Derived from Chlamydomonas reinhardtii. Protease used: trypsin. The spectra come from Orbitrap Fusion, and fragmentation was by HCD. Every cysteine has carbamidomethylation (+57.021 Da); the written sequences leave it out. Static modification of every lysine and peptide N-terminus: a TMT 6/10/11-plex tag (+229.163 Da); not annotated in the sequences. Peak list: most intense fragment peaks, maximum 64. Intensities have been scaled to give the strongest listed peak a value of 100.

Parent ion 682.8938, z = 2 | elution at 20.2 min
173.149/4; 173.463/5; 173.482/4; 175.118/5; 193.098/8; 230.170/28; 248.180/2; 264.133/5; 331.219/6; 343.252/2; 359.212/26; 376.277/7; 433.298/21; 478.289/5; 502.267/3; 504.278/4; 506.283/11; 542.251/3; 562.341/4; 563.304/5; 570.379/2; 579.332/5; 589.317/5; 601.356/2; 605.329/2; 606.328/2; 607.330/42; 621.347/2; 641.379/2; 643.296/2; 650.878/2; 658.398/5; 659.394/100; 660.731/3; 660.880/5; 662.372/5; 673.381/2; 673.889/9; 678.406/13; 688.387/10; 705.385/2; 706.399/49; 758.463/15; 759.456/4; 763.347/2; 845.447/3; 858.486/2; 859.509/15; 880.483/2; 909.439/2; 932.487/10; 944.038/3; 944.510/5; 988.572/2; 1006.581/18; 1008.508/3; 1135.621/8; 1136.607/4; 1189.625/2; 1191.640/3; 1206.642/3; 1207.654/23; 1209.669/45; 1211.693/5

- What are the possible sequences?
  EFTVPEGK [firm, 99%]

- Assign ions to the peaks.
  * 659.394 = y4
* 706.399 = b4
* 607.330 = b3
* 230.170 = tag ion
* 359.212 = b1
* 433.298 = y2
* 1006.581 = y7
* 859.509 = y6
* 758.463 = y5
* 678.406 = a4
* 506.283 = b2
* 688.387 = b4-18
* 932.487 = b6
* 673.889 = parent-18^2
* 376.277 = y1
* 331.219 = a1
* 579.332 = a3
* 478.289 = a2
* 589.317 = b3-18
* 562.341 = y3
* 641.379 = y4-18
* 988.572 = y7-18